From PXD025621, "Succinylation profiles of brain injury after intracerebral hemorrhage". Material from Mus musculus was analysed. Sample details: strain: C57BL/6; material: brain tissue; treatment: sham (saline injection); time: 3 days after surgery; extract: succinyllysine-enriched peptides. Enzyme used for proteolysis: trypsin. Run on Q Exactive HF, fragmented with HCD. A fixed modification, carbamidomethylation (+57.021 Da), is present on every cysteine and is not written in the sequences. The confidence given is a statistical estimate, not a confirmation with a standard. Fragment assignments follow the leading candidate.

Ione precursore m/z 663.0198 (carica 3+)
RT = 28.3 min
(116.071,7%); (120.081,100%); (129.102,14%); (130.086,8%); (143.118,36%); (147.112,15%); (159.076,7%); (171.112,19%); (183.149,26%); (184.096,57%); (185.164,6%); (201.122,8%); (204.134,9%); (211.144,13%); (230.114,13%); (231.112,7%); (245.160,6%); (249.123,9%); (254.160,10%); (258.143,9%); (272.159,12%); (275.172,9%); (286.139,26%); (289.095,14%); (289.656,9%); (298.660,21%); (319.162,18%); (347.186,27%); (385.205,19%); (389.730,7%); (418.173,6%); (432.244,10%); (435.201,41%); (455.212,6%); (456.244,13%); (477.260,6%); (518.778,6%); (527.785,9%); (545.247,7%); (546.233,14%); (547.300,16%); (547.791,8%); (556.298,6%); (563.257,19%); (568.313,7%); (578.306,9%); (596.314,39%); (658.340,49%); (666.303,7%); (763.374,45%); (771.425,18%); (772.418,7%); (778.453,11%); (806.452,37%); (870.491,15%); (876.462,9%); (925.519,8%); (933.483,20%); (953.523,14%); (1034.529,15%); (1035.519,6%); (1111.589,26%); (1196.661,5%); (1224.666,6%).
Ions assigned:
- 147.112: y1
- 275.172: y2
- 435.201: y3
- 563.257: y4
- 763.374: y6
- 876.462: y7
- 933.483: y8
- 1034.529: y9
- 254.160: b2
- 596.314: b4
- 298.660: b4++
- 347.186: b5++
- 806.452: b6
- 953.523: b7
- 477.260: b7++
- 527.785: b8++
- 1111.589: b9
- 556.298: b9++
- 1224.666: b10
- 129.102: y1-H2O
- 130.086: y1-NH3
- 258.143: y2-NH3
- 418.173: y3-NH3
- 545.247: y4-H2O
- 546.233: y4-NH3
- 578.306: b4-H2O
- 289.656: b4-H2O++
- 518.778: b8-H2O++
- 547.300: b9-H2O++
- 547.791: b9-NH3++
- 778.453: a6
- 925.519: a7
- 143.118: internal GL-CO
- 159.076: internal TG
- 171.112: internal GL
- 183.149: internal PL-CO
- 201.122: internal VT
- 211.144: internal PL
- 230.114: internal TQ
- 231.112: internal FT-H2O
- 249.123: internal FT
- 272.159: internal TGL
- 289.095: internal QC
- 120.081: F immonium
Best hit: RPNK[+100.0160]PLFTGLVTQCQK
Estimated probability: 99%
Molecular formula: C87H143N25O26S
Monoisotopic mass: 1986.0357 Da
Share of listed intensity explained: 72%
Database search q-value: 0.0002
From protein: NAD(P)H-hydrate epimerase (Naxe, Q8K4Z3)
Organism: Mus musculus
Measured neutral mass: 1986.038 Da
Order not fixed by the main ion series: R1-P2, N3-K4, V11-T12